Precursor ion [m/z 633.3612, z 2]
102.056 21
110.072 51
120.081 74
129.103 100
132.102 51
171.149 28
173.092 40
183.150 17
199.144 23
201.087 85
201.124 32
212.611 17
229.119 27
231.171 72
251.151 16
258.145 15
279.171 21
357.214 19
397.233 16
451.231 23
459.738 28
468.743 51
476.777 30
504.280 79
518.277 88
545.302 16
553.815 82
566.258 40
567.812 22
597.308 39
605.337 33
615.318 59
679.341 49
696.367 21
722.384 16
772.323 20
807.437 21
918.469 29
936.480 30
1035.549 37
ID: AELHDLKEVVL
Probability correct: 0.99
Modifications: none
Formula: C57H96N14O18
Calculated monoisotopic mass: 1264.7027 Da
Mass error: +4.1 ppm
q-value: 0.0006
Protein match: Paladin (PALD1, Q9ULE6)
Residues: 383-393
Species: Homo sapiens
Assignments: 102.056 [immonium E], 110.072 [immonium H], 132.102 [y1], 171.149 [int. VV-28], 173.092 [a2], 199.144 [int. VV], 201.087 [b2], 201.124 [int. DL-28], 229.119 [int. DL], 231.171 [y2], 251.151 [int. LH], 258.145 [int. KE], 357.214 [int. DLK], 451.231 [b4], 459.738 [b8-18^2], 468.743 [b8^2], 476.777 [y8^2], 518.277 [b9^2], 566.258 [b5], 567.812 [b10^2], 679.341 [b6], 807.437 [b7], 918.469 [b8-18], 936.480 [b8], 1035.549 [b9]

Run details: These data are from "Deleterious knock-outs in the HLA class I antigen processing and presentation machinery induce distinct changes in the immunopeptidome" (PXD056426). Organism(s): Homo sapiens. Experimental condition: strain: HAP1; material: cultured cells; extract: HLA class I immunopeptides (W6/32 immunoprecipitation). Digestion enzyme: none used. The mass spectrometer used was Q Exactive HF, with HCD as the fragmentation method.